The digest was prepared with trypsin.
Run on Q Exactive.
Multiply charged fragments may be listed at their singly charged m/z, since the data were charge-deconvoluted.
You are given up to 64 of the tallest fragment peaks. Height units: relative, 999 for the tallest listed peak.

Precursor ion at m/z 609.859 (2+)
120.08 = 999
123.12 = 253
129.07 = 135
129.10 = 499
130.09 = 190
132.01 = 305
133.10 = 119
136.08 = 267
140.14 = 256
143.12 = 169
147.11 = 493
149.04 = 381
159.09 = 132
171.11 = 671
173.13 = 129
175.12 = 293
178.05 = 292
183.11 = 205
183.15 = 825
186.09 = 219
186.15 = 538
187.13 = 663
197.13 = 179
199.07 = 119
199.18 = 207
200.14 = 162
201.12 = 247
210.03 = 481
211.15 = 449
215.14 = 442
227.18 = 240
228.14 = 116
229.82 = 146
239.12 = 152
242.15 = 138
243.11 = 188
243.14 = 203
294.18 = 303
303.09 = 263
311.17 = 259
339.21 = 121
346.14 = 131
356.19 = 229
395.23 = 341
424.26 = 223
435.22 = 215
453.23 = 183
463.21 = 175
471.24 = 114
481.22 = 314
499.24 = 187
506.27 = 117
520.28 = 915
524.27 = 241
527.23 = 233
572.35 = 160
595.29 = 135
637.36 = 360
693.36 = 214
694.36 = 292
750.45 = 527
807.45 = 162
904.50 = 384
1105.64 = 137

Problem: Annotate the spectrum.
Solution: 120.08: imm(F) | 129.10: y1-H2O | 130.09: y1-NH3 | 143.12: a2 | 147.11: y1 | 171.11: b2 | 242.15: b3 | 243.11: internal-GAN | 294.18: y2 | 356.19: b4 | 395.23: y3 | 506.27: y4-H2O | 524.27: y4 | 637.36: y5 | 750.45: y6 | 1105.64: y10

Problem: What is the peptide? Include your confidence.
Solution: LGANILLETFK
Reliability: very strong

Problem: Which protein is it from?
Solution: Fanconi anemia group I protein (FANCI, Q9NVI1), residues 421 to 431.

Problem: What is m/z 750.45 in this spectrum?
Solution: The ion y6 gives the peak at m/z 750.45; it corresponds to the last 6 residues (LLETFK), charge 1+.

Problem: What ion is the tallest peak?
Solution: m/z 120.08 = imm(F); the immonium ion of phenylalanine.

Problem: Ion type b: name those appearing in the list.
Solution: b2, b3 and b4.